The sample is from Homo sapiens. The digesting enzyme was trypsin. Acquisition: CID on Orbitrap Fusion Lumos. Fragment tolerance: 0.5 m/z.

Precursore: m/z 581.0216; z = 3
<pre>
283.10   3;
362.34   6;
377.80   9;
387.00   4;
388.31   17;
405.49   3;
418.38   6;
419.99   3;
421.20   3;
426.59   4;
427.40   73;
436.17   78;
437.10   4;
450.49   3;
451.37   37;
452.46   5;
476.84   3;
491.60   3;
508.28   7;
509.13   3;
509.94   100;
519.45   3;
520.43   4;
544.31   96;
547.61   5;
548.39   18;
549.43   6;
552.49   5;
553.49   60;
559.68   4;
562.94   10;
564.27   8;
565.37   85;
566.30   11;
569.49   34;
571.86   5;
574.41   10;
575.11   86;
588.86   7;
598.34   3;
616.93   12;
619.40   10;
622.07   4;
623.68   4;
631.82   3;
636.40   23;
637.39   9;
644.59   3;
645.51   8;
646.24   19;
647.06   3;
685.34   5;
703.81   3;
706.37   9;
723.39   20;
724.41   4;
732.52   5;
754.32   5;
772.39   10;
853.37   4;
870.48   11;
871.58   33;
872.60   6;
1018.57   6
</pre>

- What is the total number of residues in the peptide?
  Length: 11 residues.

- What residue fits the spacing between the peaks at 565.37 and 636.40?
  A difference of 71.03 is observed; it matches alanine (A), residue mass 71.04.

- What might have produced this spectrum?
  #1 (tmtpro)-LGPLSVFSANK(tmtpro) | 0.99

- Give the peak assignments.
  b5-H2O++: 377.80
b1: 418.38
b6++ or y5++: 436.17
y1: 451.37
y1 isotope: 452.46
b7++: 509.94
a3 or b8-H2O++: 544.31
y2-NH3: 548.39
y2-NH3 isotope: 549.43
b8++: 553.49
y2: 565.37
y2 isotope: 566.30
prec-H2O+++: 575.11
b9++: 588.86
y3-NH3: 619.40
y3: 636.40
y3 isotope: 637.39
b10++: 646.24
y4-NH3: 706.37
y4: 723.39
y4 isotope: 724.41
b5: 772.39
y5: 870.48
b6: 871.58
b6 isotope: 872.60
b7: 1018.57

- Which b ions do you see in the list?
  b1, b5, b6, b7, b8, b9 and b10.

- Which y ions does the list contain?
  y1, y2, y3, y4 and y5.

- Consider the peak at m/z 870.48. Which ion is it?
  m/z 870.48 is identified as y5, representing the last 5 residues (FSANK), charge 1+.